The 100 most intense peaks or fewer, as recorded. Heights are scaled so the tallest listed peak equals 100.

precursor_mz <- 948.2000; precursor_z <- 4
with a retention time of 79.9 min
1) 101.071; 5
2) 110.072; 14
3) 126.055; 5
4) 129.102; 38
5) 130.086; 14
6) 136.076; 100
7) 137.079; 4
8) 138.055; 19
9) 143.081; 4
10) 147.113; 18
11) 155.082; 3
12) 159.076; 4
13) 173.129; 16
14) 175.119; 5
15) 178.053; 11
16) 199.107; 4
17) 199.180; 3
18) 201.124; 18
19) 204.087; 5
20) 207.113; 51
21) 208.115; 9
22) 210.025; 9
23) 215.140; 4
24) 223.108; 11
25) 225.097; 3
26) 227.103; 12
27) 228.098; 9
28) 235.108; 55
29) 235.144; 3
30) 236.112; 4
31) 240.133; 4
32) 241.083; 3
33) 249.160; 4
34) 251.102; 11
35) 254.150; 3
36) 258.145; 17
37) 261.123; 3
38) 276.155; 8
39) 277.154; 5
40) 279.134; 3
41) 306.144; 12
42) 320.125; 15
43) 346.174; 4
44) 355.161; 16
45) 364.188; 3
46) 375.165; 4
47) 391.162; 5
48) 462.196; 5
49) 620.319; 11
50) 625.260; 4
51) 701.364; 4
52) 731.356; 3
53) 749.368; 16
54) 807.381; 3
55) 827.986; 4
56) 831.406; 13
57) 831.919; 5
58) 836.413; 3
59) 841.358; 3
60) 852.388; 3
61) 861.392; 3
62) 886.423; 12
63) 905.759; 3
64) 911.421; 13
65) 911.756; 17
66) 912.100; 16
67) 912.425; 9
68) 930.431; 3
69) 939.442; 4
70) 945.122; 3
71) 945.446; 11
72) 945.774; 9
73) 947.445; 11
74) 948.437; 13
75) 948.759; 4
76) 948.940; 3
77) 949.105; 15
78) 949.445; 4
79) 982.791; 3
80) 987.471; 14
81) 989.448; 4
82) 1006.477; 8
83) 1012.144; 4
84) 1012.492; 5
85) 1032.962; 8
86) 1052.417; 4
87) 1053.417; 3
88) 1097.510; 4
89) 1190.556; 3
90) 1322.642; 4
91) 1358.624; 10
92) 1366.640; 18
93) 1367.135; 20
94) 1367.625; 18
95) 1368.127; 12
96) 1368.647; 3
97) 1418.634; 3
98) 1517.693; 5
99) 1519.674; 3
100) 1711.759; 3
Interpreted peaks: 147.11 [y1 +K], 276.16 [y2 +E], 620.32 [y6], 749.37 [y7 +E], 886.42 [y8 +H], 987.47 [y9 +T], 1711.76 [y15], 731.36 [y19^3], 1366.64 [y23^2], 911.42 [y23^3], 945.12 [y24^3 +T], 235.11 [b2 +YA], 306.14 [b3 +A], 129.10 [y1-H2O], 130.09 [y1-NH3], 258.15 [y2-H2O], 375.17 [b4-H2O], 462.20 [b5-H2O], 625.26 [b6-H2O], 207.11 [a2], 143.08 [internal-AA], 159.08 [internal-AS], 173.13 [internal-LS-CO], 199.11 [internal-TP], 201.12 [internal-LS], 215.14 [internal-LT], 223.11 [internal-SY-CO], 225.10 [internal-SH], 227.10 [internal-PE], 249.16 [internal-YL-CO], 251.10 [internal-SY], 277.15 [internal-YL], 346.17 [internal-SYL-H2O], 355.16 [internal-PEQ], 364.19 [internal-SYL], 101.07 [Imm-Q], 110.07 [Imm-H], 136.08 [Imm-Y], 137.08 [Imm-Y iso1], 208.12 [a2 iso1], 236.11 [b2 iso1], 911.76 [y23^3 iso1], 1367.14 [y23^2 iso1], 1367.63 [y23^2 iso2], 1368.13 [y23^2 iso3]
Best hit: YAASSYLSLTPEQWKSHKSYSC(cam)QVTHEGSTVEK with an M+1 precursor (80%); else YAASSYLSLTPEQWKSHKSYSC(cam)Q(deam)VTHEGSTVEK (5%)
Protein's organism: Homo sapiens

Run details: The sample was taken from Homo sapiens. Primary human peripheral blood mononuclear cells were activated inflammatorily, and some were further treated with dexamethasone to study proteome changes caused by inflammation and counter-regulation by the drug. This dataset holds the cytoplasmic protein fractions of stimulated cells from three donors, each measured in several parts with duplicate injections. Sample details: material: peripheral blood mononuclear cells; treatment: inflammatory stimulation; extract: cytoplasmic protein fraction; method: Q Exactive, shotgun LC-MS/MS. Cleaved with trypsin. Ion dissociation was performed by HCD.